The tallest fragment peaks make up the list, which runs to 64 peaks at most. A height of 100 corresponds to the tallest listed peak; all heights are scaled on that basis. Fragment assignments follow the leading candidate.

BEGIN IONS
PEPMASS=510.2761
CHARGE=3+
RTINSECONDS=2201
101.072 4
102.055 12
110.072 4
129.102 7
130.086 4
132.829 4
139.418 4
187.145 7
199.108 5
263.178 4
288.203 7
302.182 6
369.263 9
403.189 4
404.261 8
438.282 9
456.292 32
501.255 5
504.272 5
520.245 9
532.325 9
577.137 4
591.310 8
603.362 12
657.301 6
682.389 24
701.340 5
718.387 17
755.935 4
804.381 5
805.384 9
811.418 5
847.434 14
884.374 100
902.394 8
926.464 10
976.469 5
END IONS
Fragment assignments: 456.292 (b4), 682.389 (b6), 718.387 (y6), 847.434 (y7), 102.055 (E immonium), 603.362 (y5), 926.464 (b8), 438.282 (b4-18), 369.263 (b3), 532.325 (y4), 404.261 (y3), 129.102 (y1-18), 302.182 (y5^2+), 976.469 (y8), 811.418 (b7), 504.272 (prec-18^3+), 101.072 (Q immonium), 130.086 (y1-17)
Suggested sequence: RVISPEEDAQTRK
Estimated confidence: near certain, 99%
Modifications: none; Explained intensity: 49%; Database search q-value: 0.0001; Taxon: Saccharomyces cerevisiae; Neutral mass: 1527.806 Da; Residues whose order the peaks leave open: R1-I3, T11-K13

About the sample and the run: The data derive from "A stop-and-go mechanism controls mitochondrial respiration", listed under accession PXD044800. Sample organism: Saccharomyces cerevisiae. The study asks how assembly of respiratory complex IV and ATP synthase (complex V) is coordinated in yeast mitochondria, identifying the protein Mra1 as a brake on complex IV assembly. Mitochondria from wild-type and knockout yeast were analysed by complexome profiling (blue-native gel slices) and by differential label-free proteomics of triplicate mitochondrial preparations. Sample details: material: mitochondria. Cleaved with trypsin. MS used: Orbitrap Exploris 480.